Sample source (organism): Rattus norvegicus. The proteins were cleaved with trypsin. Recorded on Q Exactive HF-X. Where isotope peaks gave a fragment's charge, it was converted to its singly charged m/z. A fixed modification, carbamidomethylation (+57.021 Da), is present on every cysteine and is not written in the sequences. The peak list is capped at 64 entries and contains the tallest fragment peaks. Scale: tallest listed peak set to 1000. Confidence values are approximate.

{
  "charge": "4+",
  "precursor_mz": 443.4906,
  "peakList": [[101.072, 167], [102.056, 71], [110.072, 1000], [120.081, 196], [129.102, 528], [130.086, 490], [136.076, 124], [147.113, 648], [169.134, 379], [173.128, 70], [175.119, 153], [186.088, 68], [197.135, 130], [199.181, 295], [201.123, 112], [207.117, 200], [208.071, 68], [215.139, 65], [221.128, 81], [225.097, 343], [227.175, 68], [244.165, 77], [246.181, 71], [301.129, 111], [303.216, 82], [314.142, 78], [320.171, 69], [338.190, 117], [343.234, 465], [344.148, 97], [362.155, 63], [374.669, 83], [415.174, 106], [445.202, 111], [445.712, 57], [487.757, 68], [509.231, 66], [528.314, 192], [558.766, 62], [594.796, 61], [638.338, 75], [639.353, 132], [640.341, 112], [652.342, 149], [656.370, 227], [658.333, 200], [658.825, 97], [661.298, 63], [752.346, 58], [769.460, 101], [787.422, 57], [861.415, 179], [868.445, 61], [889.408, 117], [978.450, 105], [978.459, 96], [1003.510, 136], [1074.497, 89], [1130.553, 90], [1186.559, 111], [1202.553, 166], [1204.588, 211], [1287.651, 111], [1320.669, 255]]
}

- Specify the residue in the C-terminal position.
  K, that is, lysine.

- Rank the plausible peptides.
  1) ILSHHYNHLQGQPVK: near certain

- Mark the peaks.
  110.072	H immonium
147.113	y1
129.102	y1-H2O
130.086	y1-NH3
343.234	y3
225.097	int. SH
199.181	a2
1320.669	y11
656.370	y6
528.314	y5
101.072	Q immonium
136.076	Y immonium
201.123	int. LS
301.129	int. HY
415.174	int. HYN
769.460	y7
344.148	int. SHH-H2O
246.181	y2
173.128	int. LS-CO
186.088	int. QG
227.175	b2
362.155	int. SHH

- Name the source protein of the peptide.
  Myb-binding protein 1A (Mybbp1a, O35821), residues 163 to 177.

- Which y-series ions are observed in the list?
  y1, y2, y3, y5, y6, y7 and y11.